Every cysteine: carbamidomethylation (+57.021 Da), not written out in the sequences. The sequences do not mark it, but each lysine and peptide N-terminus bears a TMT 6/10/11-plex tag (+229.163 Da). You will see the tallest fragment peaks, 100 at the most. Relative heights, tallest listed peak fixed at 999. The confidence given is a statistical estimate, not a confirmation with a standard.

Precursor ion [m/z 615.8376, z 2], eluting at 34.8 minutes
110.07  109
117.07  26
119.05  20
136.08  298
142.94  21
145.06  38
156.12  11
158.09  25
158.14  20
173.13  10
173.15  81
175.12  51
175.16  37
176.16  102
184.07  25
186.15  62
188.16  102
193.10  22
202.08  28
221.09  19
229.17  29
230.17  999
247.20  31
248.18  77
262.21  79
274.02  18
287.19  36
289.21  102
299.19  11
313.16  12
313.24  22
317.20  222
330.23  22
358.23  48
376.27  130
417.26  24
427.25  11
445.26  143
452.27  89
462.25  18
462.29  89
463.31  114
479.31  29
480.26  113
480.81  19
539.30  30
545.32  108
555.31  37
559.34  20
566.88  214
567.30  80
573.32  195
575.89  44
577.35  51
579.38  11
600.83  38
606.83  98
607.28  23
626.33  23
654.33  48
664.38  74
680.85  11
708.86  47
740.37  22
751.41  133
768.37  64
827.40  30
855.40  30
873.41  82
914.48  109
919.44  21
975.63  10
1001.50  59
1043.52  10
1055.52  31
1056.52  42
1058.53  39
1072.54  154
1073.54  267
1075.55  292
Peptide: SYSSNSK
Confidence: 0.99
Other possibilities: none
Mods: only the fixed ones; Chemical formula: C47[13C]8H89N11[15N]2O18; Monoisotopic mass: 1229.6658 Da; Precursor mass error: -4.2 ppm; Cleavages seen: 6 of 6; Neutral mass: 1229.661 Da; Stretches of unproven order: none
Matched peaks: 136.08 (immonium Y), 230.17 (whole tag), 289.21 (a1), 317.20 (b1), 376.27 (y1), 452.27 (a2), 462.25 (b2-18), 463.31 (y2), 480.26 (b2), 539.30 (a3), 559.34 (y3-18), 567.30 (b3), 577.35 (y3), 606.83 (precursor-18^2+), 626.33 (a4), 654.33 (b4), 664.38 (y4), 740.37 (a5), 751.41 (y5), 768.37 (b5), 827.40 (a6), 855.40 (b6), 914.48 (y6)

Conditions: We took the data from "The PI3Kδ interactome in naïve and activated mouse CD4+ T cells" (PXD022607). Source organism: Mus musculus. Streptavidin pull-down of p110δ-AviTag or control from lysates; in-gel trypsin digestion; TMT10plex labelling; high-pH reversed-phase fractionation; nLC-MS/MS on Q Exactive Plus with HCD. Recorded for this sample: material: CD4+ T cell blasts; extract: streptavidin affinity purification; mixed: p110δ-AviTag vs control pull-down, unstimulated vs TCR-stimulated. For digestion, trypsin was used. Recorded with HCD fragmentation (instrument: Q Exactive Plus).